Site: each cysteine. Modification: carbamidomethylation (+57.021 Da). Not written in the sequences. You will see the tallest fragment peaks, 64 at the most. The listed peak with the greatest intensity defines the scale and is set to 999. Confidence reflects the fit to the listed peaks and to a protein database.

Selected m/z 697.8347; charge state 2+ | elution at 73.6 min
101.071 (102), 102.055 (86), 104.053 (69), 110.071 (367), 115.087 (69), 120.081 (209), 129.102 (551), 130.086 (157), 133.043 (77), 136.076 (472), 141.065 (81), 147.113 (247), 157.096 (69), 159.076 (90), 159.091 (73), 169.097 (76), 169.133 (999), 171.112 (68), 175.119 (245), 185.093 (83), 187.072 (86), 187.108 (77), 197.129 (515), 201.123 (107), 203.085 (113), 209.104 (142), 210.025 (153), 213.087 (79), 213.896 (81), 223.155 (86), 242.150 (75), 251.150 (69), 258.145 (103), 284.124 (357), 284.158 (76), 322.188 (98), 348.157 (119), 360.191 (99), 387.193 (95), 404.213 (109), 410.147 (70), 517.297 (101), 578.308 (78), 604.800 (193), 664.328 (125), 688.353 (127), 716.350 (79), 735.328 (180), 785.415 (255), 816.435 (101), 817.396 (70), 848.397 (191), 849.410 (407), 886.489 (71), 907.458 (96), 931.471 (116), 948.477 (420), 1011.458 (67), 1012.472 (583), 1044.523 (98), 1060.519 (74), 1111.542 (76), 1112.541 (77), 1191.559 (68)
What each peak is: y1 +K 147.113, y3 +QE 404.213, y4 +I 517.297, y5 +M(ox) 664.328, y7 +GQ 849.410, y8 +Y 1012.472, y9 +V 1111.542, y10^2+ +P 604.800, b2 +AD 187.072, b3 +P 284.124, y1-H2O 129.102, y1-NH3 130.086, y2-H2O 258.145, y7-CH4SO 785.415, y8-CH4SO 948.477, y10-NH3 1191.559, a2 159.076, int. PVY 360.191, imm. Q 101.071, imm. E 102.055, imm. M 104.053, imm. Y 136.076, y9 isotope 1112.541
Hits:
1) ADPVYGQM(ox)IQEK [0.99]
PTMs: oxidation on M8
Monoisotopic mass: 1393.6548 Da
Precursor error: +0.1 ppm
Share of listed intensity explained: 46%
Neutral mass: 1393.655 Da

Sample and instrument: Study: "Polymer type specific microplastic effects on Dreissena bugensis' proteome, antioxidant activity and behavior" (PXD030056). Source species: Dreissena rostriformis bugensis. Sample conditions: material: digestive gland. The digesting enzyme was trypsin. The instrument in this experiment was Q Exactive HF-X.